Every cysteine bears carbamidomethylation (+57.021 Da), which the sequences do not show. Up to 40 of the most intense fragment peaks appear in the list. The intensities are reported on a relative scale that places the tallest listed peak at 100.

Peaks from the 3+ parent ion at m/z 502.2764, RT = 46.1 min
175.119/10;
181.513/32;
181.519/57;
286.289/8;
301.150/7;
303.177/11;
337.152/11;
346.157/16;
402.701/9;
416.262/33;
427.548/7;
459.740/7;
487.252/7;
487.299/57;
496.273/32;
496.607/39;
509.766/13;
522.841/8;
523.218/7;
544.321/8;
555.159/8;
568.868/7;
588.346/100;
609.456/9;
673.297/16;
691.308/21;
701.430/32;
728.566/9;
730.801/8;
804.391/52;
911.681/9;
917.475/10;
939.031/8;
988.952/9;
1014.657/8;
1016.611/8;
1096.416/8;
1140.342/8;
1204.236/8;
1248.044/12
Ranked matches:
1. KAQM[+15.9949]ESLLTALQR (0.99)
Molecular formula: C63H113N19O21S; Monoisotopic mass: 1503.8079 Da; Intensity explained: 63%; Backbone bonds with an ion: 7 of 12; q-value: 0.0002; Source protein: Central pair complex 1 (CPC1, Q6J4H1); Residues: 368-380; Order taken from the database: K1-S6
Marked peaks:
- 175.119: y1
- 303.177: y2
- 416.262: y3
- 487.299: y4
- 588.346: y5
- 701.430: y6
- 691.308: b6
- 346.157: b6^2
- 804.391: b7
- 402.701: b7^2
- 917.475: b8
- 509.766: b9^2
- 673.297: b6-18
- 337.152: b6-18^2
- 496.273: prec-18^3
- 496.607: prec-18^3+i

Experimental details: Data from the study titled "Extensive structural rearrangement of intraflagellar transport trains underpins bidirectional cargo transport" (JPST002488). Source organism: Chlamydomonas reinhardtii. Sample details: strain: CC-4422 (dhc1b-3, mt+); genotype: dhc1b-3 temperature-sensitive dynein-2 heavy chain mutant; material: cilia; treatment: 34 °C for 10 hours, in situ DSSO cross-linking; medium: Tris-acetate-phosphate (TAP); extract: DSSO cross-linked peptides, size exclusion chromatography fraction; fraction: SEC C4. The peptides come from proteins digested with trypsin. Run on Orbitrap Eclipse.